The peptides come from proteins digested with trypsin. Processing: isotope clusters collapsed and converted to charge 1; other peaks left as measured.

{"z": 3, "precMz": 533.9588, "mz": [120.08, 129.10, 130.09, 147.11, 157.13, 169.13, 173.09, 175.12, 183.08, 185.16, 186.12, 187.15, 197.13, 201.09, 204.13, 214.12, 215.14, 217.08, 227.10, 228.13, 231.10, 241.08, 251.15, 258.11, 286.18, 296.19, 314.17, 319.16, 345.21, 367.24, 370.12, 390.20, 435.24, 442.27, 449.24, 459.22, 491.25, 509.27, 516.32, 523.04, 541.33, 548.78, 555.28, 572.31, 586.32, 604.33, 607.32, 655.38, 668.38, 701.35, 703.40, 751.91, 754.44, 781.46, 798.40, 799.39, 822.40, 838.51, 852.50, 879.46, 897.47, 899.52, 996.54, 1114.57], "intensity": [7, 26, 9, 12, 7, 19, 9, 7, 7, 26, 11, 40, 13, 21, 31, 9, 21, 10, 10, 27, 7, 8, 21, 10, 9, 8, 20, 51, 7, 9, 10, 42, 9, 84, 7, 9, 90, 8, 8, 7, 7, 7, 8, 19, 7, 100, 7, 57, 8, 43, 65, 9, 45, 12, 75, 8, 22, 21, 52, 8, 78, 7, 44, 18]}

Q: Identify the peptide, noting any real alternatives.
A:
* TDNKIEPVVITAN[+0.9840]GK: 0.99

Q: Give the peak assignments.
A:
147.11	y1
204.13	y2
319.16	y3
390.20	y4
491.25	y5
604.33	y6
703.40	y7
899.52	y9
217.08	b2
459.22	b4
572.31	b5
701.35	b6
798.40	b7
897.47	b8
449.24	b8++
996.54	b9
129.10	y1-H2O
130.09	y1-NH3
186.12	y2-H2O
586.32	y6-H2O
555.28	b5-NH3
879.46	b8-H2O
169.13	int(PV-CO)
173.09	int(TA)
187.15	int(IT-CO)
197.13	int(PV)
215.14	int(IT)
227.10	int(EP)
286.18	int(ITA)
296.19	int(PVV)

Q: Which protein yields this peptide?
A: Protein abrupt-like (LOC113494994, A0A7E5VM02, Trichoplusia ni), residues 213 to 227.

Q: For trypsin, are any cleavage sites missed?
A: missed=1; after K4.